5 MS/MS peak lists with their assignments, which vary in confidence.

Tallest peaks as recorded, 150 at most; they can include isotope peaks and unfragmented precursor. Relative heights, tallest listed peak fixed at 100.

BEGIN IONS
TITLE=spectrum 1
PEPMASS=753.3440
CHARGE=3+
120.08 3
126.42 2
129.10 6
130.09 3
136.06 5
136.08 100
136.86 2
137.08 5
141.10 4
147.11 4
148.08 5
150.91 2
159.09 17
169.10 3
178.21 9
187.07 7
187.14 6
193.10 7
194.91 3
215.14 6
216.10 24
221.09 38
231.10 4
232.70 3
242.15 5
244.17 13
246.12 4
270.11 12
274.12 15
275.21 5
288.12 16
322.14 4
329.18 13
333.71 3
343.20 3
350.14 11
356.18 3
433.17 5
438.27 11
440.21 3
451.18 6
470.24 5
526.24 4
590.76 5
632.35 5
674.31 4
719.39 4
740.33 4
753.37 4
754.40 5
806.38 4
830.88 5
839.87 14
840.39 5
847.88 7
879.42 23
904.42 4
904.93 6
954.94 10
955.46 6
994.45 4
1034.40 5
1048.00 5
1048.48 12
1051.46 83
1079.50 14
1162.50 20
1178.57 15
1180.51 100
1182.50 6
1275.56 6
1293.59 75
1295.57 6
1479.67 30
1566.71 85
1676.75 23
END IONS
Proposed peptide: YGETLQSWIEGDC(cam)SGHYKK, confident, 99%
Theoretical neutral mass: 2257.0110 Da
Intensity explained: 83%
Matched peaks:
  147.11 y(1)
  275.21 y(2)
  438.27 y(3)
  632.35 y(5)
  719.39 y(6)
  879.42 y(7)
  440.21 y(7)++
  994.45 y(8)
  1051.46 y(9)
  526.24 y(9)++
  1180.51 y(10)
  590.76 y(10)++
  1293.59 y(11)
  1479.67 y(12)
  740.33 y(12)++
  1566.71 y(13)
  847.88 y(14)++
  904.42 y(15)++
  954.94 y(16)++
  1048.00 y(18)++
  221.09 b(2)
  350.14 b(3)
  451.18 b(4)
  129.10 y(1)-H2O
  130.09 y(1)-NH3
  1162.50 y(10)-H2O
  1275.56 y(11)-H2O
  1676.75 y(14)-H2O
  433.17 b(4)-H2O
  674.31 b(6)-H2O
  193.10 a(2)
  322.14 a(3)
  187.07 int. GE
  187.14 int. TL-CO
  215.14 int. TL
  216.10 int. QS
  231.10 int. ET
  242.15 int. LQ
  246.12 int. SW-CO
  270.11 int. GET-H2O
  274.12 int. SW
  288.12 int. GET
  329.18 int. LQS
  136.08 immonium Y
  159.09 immonium W
  137.08 immonium Y 13C
  904.93 y(15)++ 13C

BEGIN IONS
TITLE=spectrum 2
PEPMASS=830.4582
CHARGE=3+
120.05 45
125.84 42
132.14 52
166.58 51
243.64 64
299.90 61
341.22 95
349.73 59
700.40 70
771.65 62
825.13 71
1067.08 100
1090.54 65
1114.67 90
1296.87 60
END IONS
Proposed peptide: GPPREPEVVEERPPLRAPAAPPK, tentative, 60%; or anything else, tentative, 40%
Matched peaks:
  341.22 y(3)
  1114.67 y(11)
  700.40 y(13)++
  1090.54 b(10)

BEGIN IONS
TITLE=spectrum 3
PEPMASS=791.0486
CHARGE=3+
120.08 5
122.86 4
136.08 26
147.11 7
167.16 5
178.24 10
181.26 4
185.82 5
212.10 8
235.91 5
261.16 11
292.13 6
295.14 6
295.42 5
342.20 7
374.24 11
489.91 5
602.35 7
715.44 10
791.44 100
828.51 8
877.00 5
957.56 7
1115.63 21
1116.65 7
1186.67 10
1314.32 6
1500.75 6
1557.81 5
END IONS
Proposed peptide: GMYQDMFPNTAGTEILDLLNK, fairly confident, 90%
Theoretical neutral mass: 2370.1236 Da
Intensity explained: 44%
Source protein: Tyrosine--tRNA ligase (LOC113492031, A0A7E5VA03)
Matched peaks:
  147.11 y(1)
  261.16 y(2)
  374.24 y(3)
  602.35 y(5)
  715.44 y(6)
  828.51 y(7)
  957.56 y(8)
  1115.63 y(10)
  1186.67 y(11)
  212.10 int. PN
  292.13 int. YQ
  342.20 int. ILD
  120.08 immonium F
  136.08 immonium Y

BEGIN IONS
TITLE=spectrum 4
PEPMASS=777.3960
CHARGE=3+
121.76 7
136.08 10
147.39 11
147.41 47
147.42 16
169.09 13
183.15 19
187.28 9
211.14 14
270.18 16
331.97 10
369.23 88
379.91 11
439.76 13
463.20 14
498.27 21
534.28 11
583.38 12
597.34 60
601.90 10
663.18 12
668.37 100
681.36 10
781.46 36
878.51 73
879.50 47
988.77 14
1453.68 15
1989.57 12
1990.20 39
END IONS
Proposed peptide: VGIFPAMYVTEEDPLAVEPPR, fairly confident, 90%
Theoretical neutral mass: 2329.1664 Da
Intensity explained: 61%
Source protein: mitogen-activated protein kinase kinase kinase (LOC113503983, A0A7E5WMM0)
Matched peaks:
  369.23 y(3)
  498.27 y(4)
  597.34 y(5)
  668.37 y(6)
  781.46 y(7)
  878.51 y(8)
  439.76 y(8)++
  270.18 b(3)
  183.15 int. PL-CO
  211.14 int. PL
  463.20 int. PAMY
  136.08 immonium Y

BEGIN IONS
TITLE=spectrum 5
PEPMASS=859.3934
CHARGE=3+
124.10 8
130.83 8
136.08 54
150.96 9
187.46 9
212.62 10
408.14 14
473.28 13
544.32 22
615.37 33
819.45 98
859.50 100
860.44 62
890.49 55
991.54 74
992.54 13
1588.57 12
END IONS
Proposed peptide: (ac)-SDYSSM(ox)ATLQNNSQTAGFAAAVQR, fairly confident, 90%
Theoretical neutral mass: 2575.1609 Da
Intensity explained: 61%
Source protein: Far upstream element-binding protein 3 isoform X1 (LOC113494229, A0A7E5VJ04)
Matched peaks:
  473.28 y(4)
  544.32 y(5)
  615.37 y(6)
  819.45 y(8)
  890.49 y(9)
  991.54 y(10)
  408.14 b(3)
  136.08 immonium Y

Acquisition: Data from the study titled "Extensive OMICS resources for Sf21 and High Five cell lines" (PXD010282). The study's record names Spodoptera frugiperda and Trichoplusia ni. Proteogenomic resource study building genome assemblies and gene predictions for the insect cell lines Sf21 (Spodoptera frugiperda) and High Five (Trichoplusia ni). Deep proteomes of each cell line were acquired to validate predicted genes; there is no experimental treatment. Peptides were generated by digestion with trypsin. Note that fragments of known charge are reported as if singly charged.